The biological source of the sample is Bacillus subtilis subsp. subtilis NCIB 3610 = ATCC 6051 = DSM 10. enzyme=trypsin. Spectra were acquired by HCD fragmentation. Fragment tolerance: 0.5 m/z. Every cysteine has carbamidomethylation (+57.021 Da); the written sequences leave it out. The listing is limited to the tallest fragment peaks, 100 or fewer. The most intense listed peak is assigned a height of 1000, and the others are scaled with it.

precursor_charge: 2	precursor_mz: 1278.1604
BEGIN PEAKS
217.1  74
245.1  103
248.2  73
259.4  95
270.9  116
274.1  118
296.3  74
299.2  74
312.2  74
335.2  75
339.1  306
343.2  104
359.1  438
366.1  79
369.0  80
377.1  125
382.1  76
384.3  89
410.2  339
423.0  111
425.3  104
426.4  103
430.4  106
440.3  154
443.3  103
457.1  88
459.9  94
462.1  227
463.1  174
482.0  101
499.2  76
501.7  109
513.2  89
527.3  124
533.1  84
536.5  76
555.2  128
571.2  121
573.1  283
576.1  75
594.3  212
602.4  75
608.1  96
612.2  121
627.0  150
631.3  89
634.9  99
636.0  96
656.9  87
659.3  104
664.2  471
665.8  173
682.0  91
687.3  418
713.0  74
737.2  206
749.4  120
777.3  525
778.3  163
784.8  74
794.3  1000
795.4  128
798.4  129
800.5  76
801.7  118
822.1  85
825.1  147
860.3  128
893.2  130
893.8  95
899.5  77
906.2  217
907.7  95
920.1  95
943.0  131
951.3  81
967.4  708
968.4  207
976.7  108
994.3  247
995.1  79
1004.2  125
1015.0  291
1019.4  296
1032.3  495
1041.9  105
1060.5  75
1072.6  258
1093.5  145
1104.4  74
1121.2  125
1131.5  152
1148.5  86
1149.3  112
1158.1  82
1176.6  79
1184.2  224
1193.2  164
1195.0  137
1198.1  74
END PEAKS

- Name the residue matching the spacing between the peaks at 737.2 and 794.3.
  Gap: 57.1 | Match: glycine (G) | Residue mass: 57.0

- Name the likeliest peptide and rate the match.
  #1 LGAGLDHLELEGEQVTVGGGYSVVR [firm, 99%]

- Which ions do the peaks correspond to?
  274.1: y(2) | 299.2: b(4) | 499.2: a(6) | 527.3: b(6) | 602.4: y(12)-18(2+) | 664.2: b(7) | 737.2: y(7) | 777.3: b(8) | 778.3: b(8) M+1 | 794.3: y(8) | 795.4: y(8) M+1 | 906.2: b(9) | 994.3: y(10) | 1015.0: y(19)(2+) | 1019.4: b(10) | 1072.6: y(20)(2+) | 1093.5: y(11) | 1148.5: b(11) | 1193.2: y(23)(2+)

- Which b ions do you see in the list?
  b4, b6, b7, b8, b9, b10 and b11.

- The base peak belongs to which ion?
  For m/z 794.3, the assignment is y(8): the last 8 residues (GGGYSVVR), charge 1+.